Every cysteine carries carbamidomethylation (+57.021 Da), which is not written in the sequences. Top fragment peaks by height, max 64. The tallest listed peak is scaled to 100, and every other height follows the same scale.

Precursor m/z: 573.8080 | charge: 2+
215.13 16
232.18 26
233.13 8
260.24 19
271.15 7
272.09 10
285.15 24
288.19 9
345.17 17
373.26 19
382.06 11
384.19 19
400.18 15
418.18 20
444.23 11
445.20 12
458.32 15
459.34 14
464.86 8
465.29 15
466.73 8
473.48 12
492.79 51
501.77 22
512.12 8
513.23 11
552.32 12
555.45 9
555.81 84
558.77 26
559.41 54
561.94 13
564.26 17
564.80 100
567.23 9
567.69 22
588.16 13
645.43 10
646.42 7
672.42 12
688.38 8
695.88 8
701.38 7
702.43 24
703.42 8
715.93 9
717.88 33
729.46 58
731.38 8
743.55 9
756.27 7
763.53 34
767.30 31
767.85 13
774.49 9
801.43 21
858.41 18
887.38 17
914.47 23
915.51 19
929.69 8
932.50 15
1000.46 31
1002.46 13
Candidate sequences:
  GSSGEGIWIIK: 99%
PTMs: none | Chemical formula: C52H83N13O16 | Calculated mass: 1145.6081 Da | Precursor mass error: -5.8 ppm | Bonds covered: 9 of 10 | Order taken from the database: G1-S2
Matched peaks:
232.18 → b3
260.24 → y2
271.15 → b4-H2O
373.26 → y3
400.18 → b5-H2O
418.18 → b5
458.32 → y8 2+
492.79 → y9-H2O 2+
501.77 → y9 2+
559.41 → y4
564.80 → prec-H2O 2+
588.16 → b7
672.42 → y5
729.46 → y6
756.27 → b8-H2O
858.41 → y7
887.38 → b9
915.51 → y8
1000.46 → b10
1002.46 → y9

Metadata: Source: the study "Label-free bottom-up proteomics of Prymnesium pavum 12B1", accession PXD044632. This one is from Prymnesium parvum. The sample: strain: 12B1; material: lyophilized cell pellet; extract: tryptic peptides (urea/SDS lysate). The digesting enzyme was trypsin. MS2 spectra: CID, acquired on Orbitrap Fusion. The fragment scans are low resolution (about ±0.5 m/z).